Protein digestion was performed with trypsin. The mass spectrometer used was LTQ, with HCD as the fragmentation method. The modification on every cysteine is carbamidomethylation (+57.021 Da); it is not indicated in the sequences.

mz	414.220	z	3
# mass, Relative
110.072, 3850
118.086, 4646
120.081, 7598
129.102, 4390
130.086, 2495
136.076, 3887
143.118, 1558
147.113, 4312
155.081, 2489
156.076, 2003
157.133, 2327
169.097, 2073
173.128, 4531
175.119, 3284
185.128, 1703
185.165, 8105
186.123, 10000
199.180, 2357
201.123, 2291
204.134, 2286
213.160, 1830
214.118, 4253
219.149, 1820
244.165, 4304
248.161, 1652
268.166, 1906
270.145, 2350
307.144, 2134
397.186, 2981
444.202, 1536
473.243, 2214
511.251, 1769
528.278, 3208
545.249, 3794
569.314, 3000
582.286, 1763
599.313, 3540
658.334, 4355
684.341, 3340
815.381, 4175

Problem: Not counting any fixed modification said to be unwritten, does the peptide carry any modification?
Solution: Negative.

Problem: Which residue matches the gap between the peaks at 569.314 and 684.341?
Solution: Observed 115.027, residue mass 115.027, matched to aspartate (D).

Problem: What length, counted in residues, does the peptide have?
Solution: 11 residues in total.

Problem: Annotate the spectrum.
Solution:
immonium H 110.072
y_1 175.119
a_2 185.165
b_2 213.160
y_5 569.314
y_6 684.341
y_7 815.381

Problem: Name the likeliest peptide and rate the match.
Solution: LVNVMDSGLHR
Probability: 0.99

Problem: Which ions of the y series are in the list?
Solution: y1, y5, y6 and y7.

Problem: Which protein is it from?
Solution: ARM repeat superfamily protein (At5g06120, F4K2C1), residues 526 to 536 (other genes whose proteins hold it: 2).

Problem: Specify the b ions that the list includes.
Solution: b2.